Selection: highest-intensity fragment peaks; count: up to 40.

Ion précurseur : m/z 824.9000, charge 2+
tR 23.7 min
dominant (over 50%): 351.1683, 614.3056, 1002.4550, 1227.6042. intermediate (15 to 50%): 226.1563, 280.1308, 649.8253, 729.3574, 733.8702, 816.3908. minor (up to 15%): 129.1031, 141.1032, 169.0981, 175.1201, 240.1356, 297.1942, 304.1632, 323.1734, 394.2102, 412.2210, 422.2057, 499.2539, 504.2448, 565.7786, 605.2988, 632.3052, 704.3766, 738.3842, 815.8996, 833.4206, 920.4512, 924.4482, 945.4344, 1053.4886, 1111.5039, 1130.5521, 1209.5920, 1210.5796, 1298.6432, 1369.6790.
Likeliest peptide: [-17.0265]-QAPAAPKGESPGAAEER, secure, 99%
PTMs: cyclisation to pyroglutamate on the N-terminus
Formula: C69H109N21O26
Cleavages seen: 13 of 16
Protein: Ataxin-2-like protein (LOC113495904, A0A7E5VQT9)
Organism: Trichoplusia ni
Identified fragments: 141.1032 (int(AP-CO)), 169.0981 (int(AP)), 175.1201 (y1), 226.1563 (int(PK)), 240.1356 (int(APA)), 280.1308 (b3), 297.1942 (int(APK)), 304.1632 (y2), 323.1734 (a4), 351.1683 (b4), 394.2102 (a5), 412.2210 (int(PKGE)), 422.2057 (b5), 499.2539 (int(PKGES)), 504.2448 (y4), 565.7786 (y11++), 605.2988 (y12-H2O++), 614.3056 (y12++), 632.3052 (y6), 649.8253 (y13++), 704.3766 (b8), 729.3574 (y7), 733.8702 (y15++), 815.8996 (parent-H2O++), 816.3908 (y8), 833.4206 (b9), 920.4512 (b10), 945.4344 (y9), 1002.4550 (y10), 1130.5521 (y11), 1209.5920 (y12-H2O), 1210.5796 (y12-NH3), 1227.6042 (y12), 1298.6432 (y13), 1369.6790 (y14)

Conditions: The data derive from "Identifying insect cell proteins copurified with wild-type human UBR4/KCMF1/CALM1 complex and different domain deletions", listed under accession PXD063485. The specimen is from Trichoplusia ni. Complexes overexpressed in High Five cells, purified by HisTrap and size-exclusion chromatography; in-solution urea denaturation, DTT/IAA, digestion with trypsin, LysC or AspN (semi-specific N-terminal search); Orbitrap Exploris 480. The sample: strain: High Five cells; material: purified recombinant human UBR4/KCMF1/CALM1 complex with copurified insect proteins; extract: HisTrap affinity and size-exclusion purification. Proteins were digested with trypsin. The instrument was Orbitrap Exploris 480, and the fragmentation method was HCD.